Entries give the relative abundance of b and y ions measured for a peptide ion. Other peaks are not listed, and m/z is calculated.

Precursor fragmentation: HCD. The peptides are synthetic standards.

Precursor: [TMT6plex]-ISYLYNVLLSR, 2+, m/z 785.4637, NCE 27
175.119 320 y1
262.151 100 y2
343.254 999 b1
375.235 70 y3
430.286 260 b2
488.319 70 y4
587.388 40 y5
593.350 170 b3
701.430 70 y6
706.434 190 b4
864.494 80 y7
869.497 50 b5
977.578 60 y8
983.540 70 b6
1082.608 80 b7
1140.641 50 y9
1195.692 40 b8
1227.673 150 y10

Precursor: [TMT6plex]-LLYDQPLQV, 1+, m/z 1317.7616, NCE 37
246.145 40 y2
343.254 689 b1
456.282 30 y4
456.338 509 b2
619.402 180 b3
734.429 999 b4
862.487 240 b5
959.540 60 b6
1072.624 30 b7

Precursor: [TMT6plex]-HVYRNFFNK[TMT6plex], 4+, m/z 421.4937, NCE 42
184.118 240 b1²⁺
233.652 20 b2²⁺
262.492 60 b4³⁺
300.506 70 b5³⁺
367.229 949 b1
376.276 729 y1
392.731 50 y4²⁺
393.235 659 b4²⁺
449.753 60 y5²⁺
450.256 999 b5²⁺
466.298 340 b2
490.319 569 y2
523.790 100 b6²⁺
609.335 50 y7²⁺
629.361 100 b3
637.387 60 y3
899.505 20 b5

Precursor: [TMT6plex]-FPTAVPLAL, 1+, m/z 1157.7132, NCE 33
377.239 539 b1
413.276 170 y4
474.291 30 b2
512.344 20 y5
575.339 140 b3
646.376 989 b4
745.445 999 b5
781.482 30 y8
842.497 20 b6
955.581 70 b7
1026.619 60 b8

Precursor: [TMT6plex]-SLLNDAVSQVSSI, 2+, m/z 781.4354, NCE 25
132.102 34 y1
219.134 152 y2
306.166 152 y3
317.202 17 b1
405.234 136 y4
430.286 51 b2
533.293 51 y5
543.370 68 b3
620.325 186 y6
657.413 34 b4
719.393 17 y7
843.477 559 b6
942.546 999 b7
1029.578 203 b8
1157.636 237 b9
1256.705 169 b10
1343.737 34 b11

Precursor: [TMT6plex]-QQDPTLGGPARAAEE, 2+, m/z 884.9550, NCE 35
358.229 220 b1
486.287 100 b2
575.278 10 y5
601.314 999 b3
675.870 70 b11²⁺
711.389 20 b12²⁺
743.368 20 y7
746.907 30 b13²⁺
799.415 40 b5
800.390 30 y8
811.428 90 b14²⁺
857.411 70 y9
912.499 50 b6
969.520 30 b7
970.495 30 y10
1026.542 40 b8
1168.596 480 y12
1283.623 20 y13
1411.681 20 y14

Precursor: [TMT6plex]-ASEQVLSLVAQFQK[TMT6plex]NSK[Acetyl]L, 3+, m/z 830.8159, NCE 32
302.207 480 y2
645.341 699 b4
744.409 999 b5
857.493 649 b6
860.540 609 y5
944.525 789 b7
988.599 839 y6
994.583 460 b14²⁺
1051.604 440 b15²⁺
1052.104 260 y16²⁺
1057.609 509 b8
1095.120 599 b16²⁺
1095.620 400 y17²⁺
1135.667 789 y7
1156.677 330 b9
1227.715 240 b10
1263.726 390 y8
1334.763 500 y9

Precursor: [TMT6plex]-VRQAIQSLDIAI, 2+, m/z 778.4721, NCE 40
132.102 30 y1
203.139 40 y2
329.239 10 b1
463.293 130 b6²⁺
485.340 20 b2
506.809 130 b7²⁺
563.351 60 b8²⁺
620.864 999 b9²⁺
677.406 30 b10²⁺
684.435 20 b4
712.925 10 b11²⁺
797.519 30 b5
925.578 20 b6
1012.610 20 b7
1240.721 110 b9

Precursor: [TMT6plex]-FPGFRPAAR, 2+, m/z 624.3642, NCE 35
175.119 460 y1
246.156 30 y2
317.193 10 y3
377.239 999 b1
414.246 310 y4
417.745 170 b5²⁺
436.248 310 y8²⁺
474.291 20 b2
501.790 40 b7²⁺
531.313 80 b3
537.308 100 b8²⁺
570.347 40 y5
678.381 80 b4
717.415 60 y6
774.437 30 y7
834.482 80 b5
871.490 519 y8